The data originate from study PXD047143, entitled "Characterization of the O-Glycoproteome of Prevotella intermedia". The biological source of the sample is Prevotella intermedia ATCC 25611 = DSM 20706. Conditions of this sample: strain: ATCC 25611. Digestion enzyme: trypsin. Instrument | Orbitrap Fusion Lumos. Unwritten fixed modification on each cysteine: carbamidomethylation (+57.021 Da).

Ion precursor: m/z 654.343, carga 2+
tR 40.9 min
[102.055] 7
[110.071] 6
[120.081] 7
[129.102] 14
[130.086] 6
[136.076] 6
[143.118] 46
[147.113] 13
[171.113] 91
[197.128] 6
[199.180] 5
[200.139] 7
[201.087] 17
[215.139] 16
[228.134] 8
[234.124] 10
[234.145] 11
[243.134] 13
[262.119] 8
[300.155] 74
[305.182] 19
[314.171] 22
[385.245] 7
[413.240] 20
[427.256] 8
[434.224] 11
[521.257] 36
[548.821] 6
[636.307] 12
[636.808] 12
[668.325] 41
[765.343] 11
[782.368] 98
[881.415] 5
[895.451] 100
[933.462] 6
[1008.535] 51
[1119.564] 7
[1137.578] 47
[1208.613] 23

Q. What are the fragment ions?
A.
immonium E	102.055
immonium F	120.081
y1-H2O+	129.102
y1-NH3+	130.086
a2+	143.118
y1+	147.113
b2+	171.113
LN-CO internal	200.139
AE internal	201.087
EL-CO internal	215.139
LN internal	228.134
NF-CO internal	234.124
y2+	234.145
EL internal	243.134
NF internal	262.119
b3+	300.155
y3+	305.182
AEL internal	314.171
a4+	385.245
b4+	413.240
AELL internal	427.256
y4+	434.224
y5+	521.257
y6+	668.325
y7-NH3+	765.343
y7+	782.368
y8+	895.451
y9+	1008.535
y10-H2O+	1119.564
y10+	1137.578
y11+	1208.613

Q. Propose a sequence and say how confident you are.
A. VAELLNFSEASK
Est. probability: 99%

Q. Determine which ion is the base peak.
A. Identity of m/z 895.451: y8+ - the last 8 residues (LNFSEASK), charge 1+.

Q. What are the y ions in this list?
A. y1, y2, y3, y4, y5, y6, y7, y8, y9, y10 and y11.